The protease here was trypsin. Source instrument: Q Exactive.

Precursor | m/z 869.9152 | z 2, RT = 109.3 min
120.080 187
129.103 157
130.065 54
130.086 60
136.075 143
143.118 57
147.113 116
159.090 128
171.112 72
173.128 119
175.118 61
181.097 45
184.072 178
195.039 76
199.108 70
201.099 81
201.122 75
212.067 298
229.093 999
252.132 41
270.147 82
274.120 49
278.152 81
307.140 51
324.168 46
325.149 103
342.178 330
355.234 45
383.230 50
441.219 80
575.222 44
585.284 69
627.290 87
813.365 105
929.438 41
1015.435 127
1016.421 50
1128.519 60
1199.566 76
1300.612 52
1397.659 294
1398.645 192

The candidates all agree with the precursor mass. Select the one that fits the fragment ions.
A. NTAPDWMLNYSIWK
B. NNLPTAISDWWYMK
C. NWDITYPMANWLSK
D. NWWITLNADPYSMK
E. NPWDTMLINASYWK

B
The b and y ion matches total 1 for A, 12 for B, 1 for C, 2 for D and 1 for E.

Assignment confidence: almost certain
Marked peaks:
- 129.103: y1-H2O+
- 130.086: y1-NH3+
- 136.075: Y immonium
- 147.113: y1+
- 159.090: W immonium
- 171.112: PT-CO internal
- 173.128: IS-CO internal
- 181.097: PT-H2O internal
- 199.108: PT internal
- 201.099: a2+
- 201.122: IS internal
- 212.067: b2-NH3+
- 229.093: b2+
- 270.147: PTA internal
- 278.152: y2+
- 324.168: b3-H2O+
- 325.149: b3-NH3+
- 342.178: b3+
- 383.230: LPTA internal
- 441.219: y3+
- 575.222: SDWW internal
- 585.284: PTAISD internal
- 627.290: y4+
- 813.365: y5+
- 1015.435: y7+
- 1128.519: y8+
- 1199.566: y9+
- 1300.612: y10+
- 1397.659: y11+